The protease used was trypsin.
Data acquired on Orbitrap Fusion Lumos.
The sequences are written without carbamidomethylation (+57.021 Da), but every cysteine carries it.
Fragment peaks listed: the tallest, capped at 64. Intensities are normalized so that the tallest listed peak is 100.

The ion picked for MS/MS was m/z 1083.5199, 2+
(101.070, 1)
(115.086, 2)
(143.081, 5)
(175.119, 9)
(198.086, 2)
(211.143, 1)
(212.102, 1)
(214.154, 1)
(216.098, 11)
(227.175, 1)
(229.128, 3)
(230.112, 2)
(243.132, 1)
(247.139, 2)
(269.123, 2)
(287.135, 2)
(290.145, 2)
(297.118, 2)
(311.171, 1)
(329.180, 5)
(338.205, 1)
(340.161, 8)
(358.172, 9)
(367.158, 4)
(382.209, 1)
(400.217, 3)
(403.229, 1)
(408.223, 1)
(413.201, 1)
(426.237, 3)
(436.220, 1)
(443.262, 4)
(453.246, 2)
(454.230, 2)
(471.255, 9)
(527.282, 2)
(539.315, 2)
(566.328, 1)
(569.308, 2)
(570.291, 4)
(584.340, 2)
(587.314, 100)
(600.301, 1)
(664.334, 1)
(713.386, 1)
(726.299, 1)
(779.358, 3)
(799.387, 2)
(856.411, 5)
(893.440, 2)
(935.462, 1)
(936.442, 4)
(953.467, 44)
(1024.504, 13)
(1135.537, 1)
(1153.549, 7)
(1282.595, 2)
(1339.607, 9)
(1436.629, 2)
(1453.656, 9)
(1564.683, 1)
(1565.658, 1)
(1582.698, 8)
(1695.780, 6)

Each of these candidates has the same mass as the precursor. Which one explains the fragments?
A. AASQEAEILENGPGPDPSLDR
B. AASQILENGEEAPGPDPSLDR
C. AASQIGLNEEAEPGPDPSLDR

Result: B, AASQILENGEEAPGPDPSLDR.

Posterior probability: 99%
Identified fragments:
101.07  Q immonium
115.09  a2
143.08  b2
175.12  y1
198.09  internal SQ-H2O
212.10  b3-H2O
216.10  internal SQ
227.18  internal IL
230.11  b3
243.13  internal LE
269.12  internal ASQ-H2O
287.14  internal ASQ
290.15  y2
311.17  internal SQI-H2O
329.18  internal SQI
340.16  b4-H2O
358.17  b4
367.16  internal PGPD
400.22  internal ASQI
403.23  y3
413.20  internal DPSL
443.26  a5
453.25  b5-H2O
454.23  b5-NH3
471.26  b5
566.33  b6-H2O
569.31  y5-H2O
570.29  y5-NH3
584.34  b6
587.31  y5
713.39  b7
799.39  y7
856.41  y8
935.46  y9-H2O
936.44  y9-NH3
953.47  y9
1024.50  y10
1135.54  y11-H2O
1153.55  y11
1282.60  y12
1339.61  y13
1436.63  y14-NH3
1453.66  y14
1564.68  y15-H2O
1565.66  y15-NH3
1582.70  y15
1695.78  y16